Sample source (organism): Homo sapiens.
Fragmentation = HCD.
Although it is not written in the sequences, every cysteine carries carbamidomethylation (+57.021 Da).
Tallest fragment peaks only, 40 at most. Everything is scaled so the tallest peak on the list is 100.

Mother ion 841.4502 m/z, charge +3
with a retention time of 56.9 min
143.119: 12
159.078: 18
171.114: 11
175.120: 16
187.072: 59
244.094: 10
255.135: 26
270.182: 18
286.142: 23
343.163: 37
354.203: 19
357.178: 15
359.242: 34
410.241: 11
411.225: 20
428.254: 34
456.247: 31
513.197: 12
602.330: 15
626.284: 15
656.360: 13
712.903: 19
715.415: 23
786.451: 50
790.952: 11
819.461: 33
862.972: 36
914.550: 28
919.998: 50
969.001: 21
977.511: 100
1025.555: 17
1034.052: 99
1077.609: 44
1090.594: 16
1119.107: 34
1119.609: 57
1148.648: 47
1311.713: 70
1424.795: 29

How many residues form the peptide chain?
24 residues long.

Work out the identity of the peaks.
602.330 = y5, 715.415 = y6, 786.451 = y7, 914.550 = y8, 1077.609 = y9, 1148.648 = y10, 1311.713 = y11, 656.360 = y11++, 1424.795 = y12, 712.903 = y12++, 790.952 = y14++, 819.461 = y15++, 862.972 = y16++, 919.998 = y17++, 977.511 = y18++, 1034.052 = y19++, 1090.594 = y20++, 1119.107 = y21++, 187.072 = b2, 286.142 = b3, 343.163 = b4, 456.247 = b5, 244.094 = y2-H2O, 357.178 = y3-H2O, 969.001 = y18-NH3++, 159.078 = a2, 428.254 = a5, 143.119 = internal-GL-CO, 171.114 = internal-GL, 270.182 = internal-VGL, 1119.609 = y21++ isotope

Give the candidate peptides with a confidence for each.
* GEVGLLDNSGGVIYAYKALRALQD 99%